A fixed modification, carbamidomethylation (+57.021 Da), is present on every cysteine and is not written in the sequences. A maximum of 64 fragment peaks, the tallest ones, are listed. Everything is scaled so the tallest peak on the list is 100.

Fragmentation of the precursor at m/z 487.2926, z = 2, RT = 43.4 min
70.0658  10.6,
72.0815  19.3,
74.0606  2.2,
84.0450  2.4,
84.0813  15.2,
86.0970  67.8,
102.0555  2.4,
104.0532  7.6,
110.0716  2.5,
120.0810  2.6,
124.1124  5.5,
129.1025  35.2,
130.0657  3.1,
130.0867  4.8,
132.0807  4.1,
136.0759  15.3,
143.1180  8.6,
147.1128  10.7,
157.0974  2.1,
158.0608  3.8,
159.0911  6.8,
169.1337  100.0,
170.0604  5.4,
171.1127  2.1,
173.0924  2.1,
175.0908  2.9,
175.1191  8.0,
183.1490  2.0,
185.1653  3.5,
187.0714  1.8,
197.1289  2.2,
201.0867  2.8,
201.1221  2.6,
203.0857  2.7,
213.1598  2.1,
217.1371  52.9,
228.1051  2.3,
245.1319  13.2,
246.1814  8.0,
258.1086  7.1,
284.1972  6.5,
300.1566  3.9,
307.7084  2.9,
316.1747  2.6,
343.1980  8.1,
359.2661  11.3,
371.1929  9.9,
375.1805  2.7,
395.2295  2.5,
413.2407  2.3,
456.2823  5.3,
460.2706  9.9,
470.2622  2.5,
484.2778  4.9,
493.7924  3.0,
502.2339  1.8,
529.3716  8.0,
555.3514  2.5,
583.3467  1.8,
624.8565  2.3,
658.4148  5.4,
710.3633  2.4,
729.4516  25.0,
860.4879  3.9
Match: LMAEGILVK [very high, 99%]
PTMs: none | Chemical formula: C44H80N10O12S | Calculated monoisotopic mass: 972.5678 Da | Intensity explained: 60% | Backbone bonds with an ion: 8 of 8 | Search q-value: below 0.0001 | From protein: ornithine aminotransferase (rocD, A0ABY6IER2) | Species: Streptomyces peucetius | Order not fixed by the main ion series: none
Assignments:
70.0658  10.6 unknown,
72.0815  19.3 imm. V,
74.0606  2.2 unknown,
84.0450  2.4 imm. E-H2O,
84.0813  15.2 imm. K-NH3,
86.0970  67.8 imm. L/I,
102.0555  2.4 imm. E,
104.0532  7.6 imm. M,
110.0716  2.5 unknown,
120.0810  2.6 unknown,
124.1124  5.5 unknown,
129.1025  35.2 y1-H2O+,
130.0657  3.1 unknown,
130.0867  4.8 y1-NH3+,
132.0807  4.1 unknown,
136.0759  15.3 unknown,
143.1180  8.6 int GI-CO,
147.1128  10.7 y1+,
157.0974  2.1 unknown,
158.0608  3.8 unknown,
159.0911  6.8 unknown,
169.1337  100.0 unknown,
170.0604  5.4 unknown,
171.1127  2.1 int GI,
173.0924  2.1 int AE-CO,
175.0908  2.9 int MA-CO,
175.1191  8.0 unknown,
183.1490  2.0 unknown,
185.1653  3.5 int LV-CO,
187.0714  1.8 int EG,
197.1289  2.2 unknown,
201.0867  2.8 int AE,
201.1221  2.6 unknown,
203.0857  2.7 int MA,
213.1598  2.1 int LV,
217.1371  52.9 a2+,
228.1051  2.3 unknown,
245.1319  13.2 b2+,
246.1814  8.0 y2+,
258.1086  7.1 int AEG,
284.1972  6.5 int GIL,
300.1566  3.9 int EGI,
307.7084  2.9 unknown,
316.1747  2.6 unknown,
343.1980  8.1 unknown,
359.2661  11.3 y3+,
371.1929  9.9 int AEGI,
375.1805  2.7 unknown,
395.2295  2.5 unknown,
413.2407  2.3 int EGIL,
456.2823  5.3 unknown,
460.2706  9.9 unknown,
470.2622  2.5 unknown,
484.2778  4.9 unknown,
493.7924  3.0 unknown,
502.2339  1.8 b5+,
529.3716  8.0 y5+,
555.3514  2.5 unknown,
583.3467  1.8 unknown,
624.8565  2.3 unknown,
658.4148  5.4 y6+,
710.3633  2.4 unknown,
729.4516  25.0 y7+,
860.4879  3.9 y8+

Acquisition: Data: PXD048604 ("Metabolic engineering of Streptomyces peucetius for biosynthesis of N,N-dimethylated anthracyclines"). Organism(s): Streptomyces peucetius subsp. caesius. Cleaved with trypsin. Measured on Q Exactive HF (HCD).